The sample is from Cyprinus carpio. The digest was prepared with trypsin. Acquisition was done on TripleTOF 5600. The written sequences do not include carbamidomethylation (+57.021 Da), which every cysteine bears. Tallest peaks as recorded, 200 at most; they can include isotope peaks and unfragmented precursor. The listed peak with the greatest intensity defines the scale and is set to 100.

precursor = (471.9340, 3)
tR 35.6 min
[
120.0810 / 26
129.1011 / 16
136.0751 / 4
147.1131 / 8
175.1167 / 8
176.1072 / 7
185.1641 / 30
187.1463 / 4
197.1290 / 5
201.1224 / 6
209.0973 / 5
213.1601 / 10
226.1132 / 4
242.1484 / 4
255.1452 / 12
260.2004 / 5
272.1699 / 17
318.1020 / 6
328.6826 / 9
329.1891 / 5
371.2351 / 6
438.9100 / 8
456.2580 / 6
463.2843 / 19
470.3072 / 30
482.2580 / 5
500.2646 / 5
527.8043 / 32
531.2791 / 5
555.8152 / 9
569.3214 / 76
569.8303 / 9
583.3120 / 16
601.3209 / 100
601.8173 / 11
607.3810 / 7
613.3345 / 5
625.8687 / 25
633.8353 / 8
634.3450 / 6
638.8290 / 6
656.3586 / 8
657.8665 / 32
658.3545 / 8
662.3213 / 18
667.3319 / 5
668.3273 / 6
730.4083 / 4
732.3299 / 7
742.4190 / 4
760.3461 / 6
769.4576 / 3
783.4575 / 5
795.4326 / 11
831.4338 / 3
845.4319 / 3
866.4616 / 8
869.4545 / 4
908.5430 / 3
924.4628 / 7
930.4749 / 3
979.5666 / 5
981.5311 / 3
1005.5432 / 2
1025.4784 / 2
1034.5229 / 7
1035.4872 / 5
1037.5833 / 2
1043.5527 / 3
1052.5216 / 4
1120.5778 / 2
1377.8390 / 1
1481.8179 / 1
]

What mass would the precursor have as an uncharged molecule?
M = (m/z − 1.00728) × 3 = 1412.780 Da.

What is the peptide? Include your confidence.
VIM(+15.99)ELRADVVPR
Probability: 99%
Runners-up: none

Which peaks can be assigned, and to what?
| m/z | ion |
|---|---|
| 601.32 | y10^2 |
| 569.32 | y10-64^2 |
| 527.80 | y9^2 |
| 657.87 | y11^2 |
| 470.31 | y4 |
| 185.16 | a2 |
| 463.28 | y8^2 |
| 272.17 | y2 |
| 255.15 | y2-17 |
| 795.43 | y7-17 |
| 601.82 | y10^2 iso1 |
| 213.16 | b2 |
| 438.91 | y11^3 |
| 175.12 | y1 |
| 656.36 | y6 |
| 371.24 | y3 |
| 456.26 | internal LRAD |
| 197.13 | internal VP |
| 908.54 | y8-17 |
| 1043.55 | b9 |
| 1037.58 | y9-17 |